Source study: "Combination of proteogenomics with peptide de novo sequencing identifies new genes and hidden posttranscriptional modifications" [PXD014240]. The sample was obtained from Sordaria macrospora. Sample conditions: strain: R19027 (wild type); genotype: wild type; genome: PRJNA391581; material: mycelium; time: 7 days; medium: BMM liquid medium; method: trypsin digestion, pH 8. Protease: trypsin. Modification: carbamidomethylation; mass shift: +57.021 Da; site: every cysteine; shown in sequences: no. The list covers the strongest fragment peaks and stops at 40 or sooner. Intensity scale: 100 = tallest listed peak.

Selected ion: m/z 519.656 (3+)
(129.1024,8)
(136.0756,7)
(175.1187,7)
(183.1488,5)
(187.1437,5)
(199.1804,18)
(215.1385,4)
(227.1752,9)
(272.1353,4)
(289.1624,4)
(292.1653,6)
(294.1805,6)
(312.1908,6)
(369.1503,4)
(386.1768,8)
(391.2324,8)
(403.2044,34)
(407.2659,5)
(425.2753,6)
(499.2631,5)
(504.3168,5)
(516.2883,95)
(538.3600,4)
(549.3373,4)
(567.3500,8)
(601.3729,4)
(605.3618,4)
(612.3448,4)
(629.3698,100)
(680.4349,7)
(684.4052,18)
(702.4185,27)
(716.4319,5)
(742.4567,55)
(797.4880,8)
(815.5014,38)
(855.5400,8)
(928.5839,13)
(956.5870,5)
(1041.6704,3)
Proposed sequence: YKVPITILLINNR
ID confidence: firm
Lower-ranked matches: none
Modifications: none
Molecular formula: C73H125N19O18
Theoretical neutral mass: 1555.9450 Da
Share of listed intensity explained: 91%
Backbone bonds with an ion: 10 of 12
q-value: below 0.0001
Protein: Pyruvate decarboxylase (SMACR_03633, A0A8S9A2M8)
Location: 272-284
Order not shown by the fragments: Y1-K2, P4-I5
Peak annotations:
ion	m/z
y5	629.3698
y4	516.2883
y6	742.4567
b7	815.5014
y3	403.2044
b6	702.4185
b6-H2O	684.4052
int IL-CO	199.1804
b8	928.5839
int IL	227.1752
y3-NH3	386.1768
b7-H2O	797.4880
b3	391.2324
y7	855.5400
y1	175.1187
imm Y	136.0756
int PIT	312.1908
int PITI	425.2753
int PIT-H2O	294.1805
b2	292.1653
y8	956.5870
int IT-CO	187.1437
y4-NH3	499.2631
y2-NH3	272.1353
y5-NH3	612.3448
int PITIL	538.3600
y2	289.1624
b5	601.3729
int IT	215.1385
b9	1041.6704